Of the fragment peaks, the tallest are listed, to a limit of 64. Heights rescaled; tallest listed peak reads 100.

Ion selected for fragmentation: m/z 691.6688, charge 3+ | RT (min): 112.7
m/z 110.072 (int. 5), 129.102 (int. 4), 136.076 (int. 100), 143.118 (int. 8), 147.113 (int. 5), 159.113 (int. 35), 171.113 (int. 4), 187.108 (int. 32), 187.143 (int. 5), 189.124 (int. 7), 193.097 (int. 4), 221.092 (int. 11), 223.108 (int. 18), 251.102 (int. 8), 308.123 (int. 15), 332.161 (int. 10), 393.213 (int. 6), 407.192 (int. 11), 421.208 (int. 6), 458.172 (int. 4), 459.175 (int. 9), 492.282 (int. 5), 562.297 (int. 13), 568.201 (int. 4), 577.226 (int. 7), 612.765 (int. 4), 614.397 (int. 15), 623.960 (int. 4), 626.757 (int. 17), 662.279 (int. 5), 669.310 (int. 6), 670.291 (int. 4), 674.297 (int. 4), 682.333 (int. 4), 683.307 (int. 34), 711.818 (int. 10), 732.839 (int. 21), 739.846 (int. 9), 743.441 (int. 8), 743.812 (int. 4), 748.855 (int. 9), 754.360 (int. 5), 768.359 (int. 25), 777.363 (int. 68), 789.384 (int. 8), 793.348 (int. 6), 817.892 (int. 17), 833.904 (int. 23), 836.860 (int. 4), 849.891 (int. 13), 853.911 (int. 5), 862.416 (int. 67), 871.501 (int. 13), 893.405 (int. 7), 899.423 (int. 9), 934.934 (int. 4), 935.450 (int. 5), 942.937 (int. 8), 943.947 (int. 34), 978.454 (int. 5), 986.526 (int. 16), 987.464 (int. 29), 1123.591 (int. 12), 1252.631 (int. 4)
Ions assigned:
y2: 189.124
y6: 614.397
y7: 743.441
y8: 871.501
y9: 986.526
y10: 1123.591
y10++: 562.297
y11: 1252.631
y13++: 748.855
y14++: 777.363
y15++: 833.904
y16++: 862.416
y17++: 943.947
y18++: 987.464
b2: 187.108
b4: 407.192
b15++: 836.860
b17++: 942.937
y2-H2O: 171.113
y12-H2O++: 682.333
y13-H2O++: 739.846
y14-H2O++: 768.359
y16-NH3++: 853.911
y17-H2O++: 934.934
y18-H2O++: 978.454
b3-H2O: 332.161
a2: 159.113
internal YG-CO: 193.097
internal YG: 221.092
internal SY-CO: 223.108
internal SY: 251.102
internal SYG: 308.123
internal SYGI: 421.208
imm(H): 110.072
imm(Y): 136.076
Top hit: VSYGIGDEEHDQEGRVIVA - firm, 99%
Mods: none | Chemical formula: C88H137N25O33 | Monoisotopic mass: 2071.9811 Da | Error: +1.7 ppm | Protein: DNA repair nuclease/redox regulator APEX1 (APEX1, P27695) | Taxon: Homo sapiens | Precursor neutral mass: 2071.985 Da | Stretches of unproven order: D7-E8, G14-R15, V16-I17, V18-A19

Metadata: In terms of species, the sample is from Homo sapiens. The sample: material: colorectal tissue, microdissected cells (FFPE); clinical group: cancer. These are HCD spectra.